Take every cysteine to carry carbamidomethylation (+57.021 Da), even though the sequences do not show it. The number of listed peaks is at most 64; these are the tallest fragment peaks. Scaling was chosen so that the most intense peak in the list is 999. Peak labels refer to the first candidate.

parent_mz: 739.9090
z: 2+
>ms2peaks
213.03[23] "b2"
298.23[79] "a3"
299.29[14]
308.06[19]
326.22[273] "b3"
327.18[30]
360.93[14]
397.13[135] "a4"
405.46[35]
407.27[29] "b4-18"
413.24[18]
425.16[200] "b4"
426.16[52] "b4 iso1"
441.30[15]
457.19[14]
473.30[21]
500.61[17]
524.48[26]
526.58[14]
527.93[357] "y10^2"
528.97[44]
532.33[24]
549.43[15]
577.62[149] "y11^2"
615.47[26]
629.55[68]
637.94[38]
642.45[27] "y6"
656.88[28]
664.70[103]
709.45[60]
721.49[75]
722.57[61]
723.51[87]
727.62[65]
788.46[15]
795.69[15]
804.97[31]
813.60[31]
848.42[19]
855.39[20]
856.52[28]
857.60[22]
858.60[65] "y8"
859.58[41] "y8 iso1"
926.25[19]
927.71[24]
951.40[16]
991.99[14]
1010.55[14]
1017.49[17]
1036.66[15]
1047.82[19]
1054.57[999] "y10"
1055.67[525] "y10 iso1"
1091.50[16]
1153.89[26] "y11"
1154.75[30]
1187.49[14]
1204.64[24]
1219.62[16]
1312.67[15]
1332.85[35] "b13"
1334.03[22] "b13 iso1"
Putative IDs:
#1 (+26.02)-EGLVPVSEDPVAIK (confidence 0.85)
Mods: an acetaldehyde adduct on the N-terminus | Intensity explained: 69% | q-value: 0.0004 | Precursor neutral mass: 1477.803 Da | Stretches of unproven order: E1-G2, P5-V6, S7-E8, D9-I13

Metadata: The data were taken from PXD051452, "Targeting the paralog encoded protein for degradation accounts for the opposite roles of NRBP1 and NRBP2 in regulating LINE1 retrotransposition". Sampled organism(s): Homo sapiens. Experimental condition: strain: MCF-7; material: cells; extract: immunoprecipitate, in-gel trypsin digest. enzyme=trypsin. Fragments were measured at unit resolution, so match them within 0.5 m/z.